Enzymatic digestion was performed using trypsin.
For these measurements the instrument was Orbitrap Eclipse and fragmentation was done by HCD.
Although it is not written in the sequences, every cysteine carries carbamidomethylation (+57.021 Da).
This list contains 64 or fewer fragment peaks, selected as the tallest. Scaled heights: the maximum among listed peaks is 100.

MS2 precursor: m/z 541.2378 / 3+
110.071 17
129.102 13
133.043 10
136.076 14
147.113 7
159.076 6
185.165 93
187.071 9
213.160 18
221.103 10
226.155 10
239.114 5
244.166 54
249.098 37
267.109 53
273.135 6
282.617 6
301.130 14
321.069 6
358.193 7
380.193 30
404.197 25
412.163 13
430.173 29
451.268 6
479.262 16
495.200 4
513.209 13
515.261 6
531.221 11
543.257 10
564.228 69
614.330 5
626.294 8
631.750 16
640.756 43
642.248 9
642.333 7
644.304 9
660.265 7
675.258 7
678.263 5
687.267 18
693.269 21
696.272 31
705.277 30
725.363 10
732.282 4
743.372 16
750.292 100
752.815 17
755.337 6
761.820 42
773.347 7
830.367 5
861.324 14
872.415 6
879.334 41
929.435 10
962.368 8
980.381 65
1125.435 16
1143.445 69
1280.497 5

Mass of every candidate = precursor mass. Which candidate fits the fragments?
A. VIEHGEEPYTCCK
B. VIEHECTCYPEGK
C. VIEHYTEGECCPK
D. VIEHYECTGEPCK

VIEHYTEGECCPK, listed as C. Tally of matched b and y ions: 8 for A, 8 for B, 19 for C and 11 for D.

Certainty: 99%
Peak assignments:
  750.292 y6
  185.165 a2
  1143.445 y9
  564.228 y4
  980.381 y8
  244.166 y2
  267.109 internal EH
  640.756 y10^2
  761.820 y12^2
  879.334 y7
  249.098 internal EH-H2O
  696.272 y11-H2O^2
  380.193 internal IEH
  705.277 y11^2
  430.173 internal EHY
  404.197 y3
  693.269 y5
  213.160 b2
  752.815 y12-H2O^2
  110.071 imm(H)
  1125.435 y9-H2O
  631.750 y10-H2O^2
  743.372 b6
  479.262 b4
  301.130 internal HY
  861.324 y7-H2O
  136.076 imm(Y)
  412.163 internal EHY-H2O
  129.102 y1-H2O
  531.221 internal EHYT
  929.435 b8
  543.257 internal IEHY
  725.363 b6-H2O
  226.155 y2-H2O
  133.043 imm(C(cam))
  187.071 internal EG
  962.368 y8-H2O
  147.113 y1
  675.258 y5-H2O
  159.076 internal EG-CO
  872.415 b7
  321.069 internal CC
  273.135 internal HY-CO
  451.268 a4
  282.617 y4^2
  1280.497 y10
  239.114 internal EH-CO
  732.282 y6-H2O